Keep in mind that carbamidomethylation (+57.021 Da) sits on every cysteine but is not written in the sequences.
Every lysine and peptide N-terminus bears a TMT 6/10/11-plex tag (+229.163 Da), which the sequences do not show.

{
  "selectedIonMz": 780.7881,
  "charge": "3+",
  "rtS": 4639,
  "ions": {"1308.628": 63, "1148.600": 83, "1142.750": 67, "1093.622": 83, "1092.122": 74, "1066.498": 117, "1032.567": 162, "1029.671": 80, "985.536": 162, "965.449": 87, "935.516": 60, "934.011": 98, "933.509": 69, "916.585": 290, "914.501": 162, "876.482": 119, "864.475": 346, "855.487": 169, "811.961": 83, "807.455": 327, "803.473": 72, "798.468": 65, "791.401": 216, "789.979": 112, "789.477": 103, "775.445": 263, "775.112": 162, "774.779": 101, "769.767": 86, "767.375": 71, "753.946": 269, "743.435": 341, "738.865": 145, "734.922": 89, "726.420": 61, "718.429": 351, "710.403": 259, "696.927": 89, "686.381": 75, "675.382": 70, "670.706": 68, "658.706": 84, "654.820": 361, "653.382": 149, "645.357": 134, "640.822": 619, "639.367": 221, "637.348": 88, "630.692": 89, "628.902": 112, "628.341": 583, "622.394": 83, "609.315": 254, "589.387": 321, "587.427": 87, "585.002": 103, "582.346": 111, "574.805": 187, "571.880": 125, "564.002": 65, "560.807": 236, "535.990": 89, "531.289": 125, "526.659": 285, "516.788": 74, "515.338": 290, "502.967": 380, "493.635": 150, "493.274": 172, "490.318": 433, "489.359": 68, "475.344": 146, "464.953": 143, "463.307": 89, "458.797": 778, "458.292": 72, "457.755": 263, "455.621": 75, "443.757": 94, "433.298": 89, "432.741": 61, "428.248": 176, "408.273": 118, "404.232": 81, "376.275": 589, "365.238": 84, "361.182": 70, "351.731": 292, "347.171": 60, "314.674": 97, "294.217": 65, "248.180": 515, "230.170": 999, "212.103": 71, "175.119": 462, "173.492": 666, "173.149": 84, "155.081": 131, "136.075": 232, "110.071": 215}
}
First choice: KLTDIINNDHENVK
Match confidence: secure
PTMs: only the fixed ones | Molecular formula: C94[13C]12H177N24[15N]3O31 | Measured neutral mass: 2339.342 Da
Annotation:
y1	376.275
y2	475.344
y3	589.387
y4	718.429
y5	855.487
y5^2	428.248
b1	587.427
b1^2	294.217
b4	916.585
b4^2	458.797
b5	1029.671
b5^2	515.338
b6	1142.750
b6^2	571.880
b7^2	628.902
b9^2	743.435
b10^2	811.961
b11^2	876.482
b12^2	933.509
b9-NH3^2	734.922
precursor-H2O^3	774.779
precursor-NH3^3	775.112
Imm-H	110.071
whole tag	230.170
precursor-NH3^3 13C	775.445
b12^2 13C	934.011

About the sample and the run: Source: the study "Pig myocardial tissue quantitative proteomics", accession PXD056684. The origin of the sample is Sus scrofa domesticus. Sample details: strain: Large White; material: myocardial tissue. The protein sample was treated with trypsin for digestion. The peptide ions were fragmented by HCD; the mass spectrometer was Orbitrap Fusion.